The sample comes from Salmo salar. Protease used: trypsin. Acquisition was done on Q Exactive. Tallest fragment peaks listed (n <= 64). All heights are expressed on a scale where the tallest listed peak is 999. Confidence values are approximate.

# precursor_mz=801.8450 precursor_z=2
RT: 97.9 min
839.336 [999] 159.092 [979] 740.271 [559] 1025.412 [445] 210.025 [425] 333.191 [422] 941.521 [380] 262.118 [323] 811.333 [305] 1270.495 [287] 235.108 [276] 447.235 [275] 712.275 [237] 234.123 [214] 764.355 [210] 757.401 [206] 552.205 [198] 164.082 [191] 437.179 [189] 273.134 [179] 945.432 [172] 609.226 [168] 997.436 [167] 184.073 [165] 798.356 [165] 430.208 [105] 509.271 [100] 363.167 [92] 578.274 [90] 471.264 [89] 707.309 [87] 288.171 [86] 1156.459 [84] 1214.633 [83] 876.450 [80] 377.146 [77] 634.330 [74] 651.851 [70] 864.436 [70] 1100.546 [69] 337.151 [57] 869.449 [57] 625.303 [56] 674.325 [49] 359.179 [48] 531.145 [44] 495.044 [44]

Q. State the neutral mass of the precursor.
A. 1601.675 Da, the result of (m/z minus 1.00728) times 2.

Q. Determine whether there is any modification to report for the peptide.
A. Yes, namely an acetaldehyde adduct on the N-terminus.

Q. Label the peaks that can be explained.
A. 159.092 Imm-W; 164.082 b(1); 333.191 y(2); 430.208 y(3)-NH3; 437.179 b(4); 447.235 y(3); 552.205 b(5); 578.274 y(4); 609.226 b(6); 712.275 a(7); 740.271 b(7); 764.355 y(5); 839.336 b(8); 1025.412 b(9); 1156.459 b(10); 1270.495 b(11)

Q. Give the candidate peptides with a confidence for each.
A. [Delta:H(2)C(2)]-HGTDDGMVWMNWK
Conf.: 0.90
Close rivals: -

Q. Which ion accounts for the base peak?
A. The peak at m/z 839.336 belongs to b(8), i.e. the first 8 residues (HGTDDGMV), charge 1+.

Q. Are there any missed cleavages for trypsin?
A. There are none.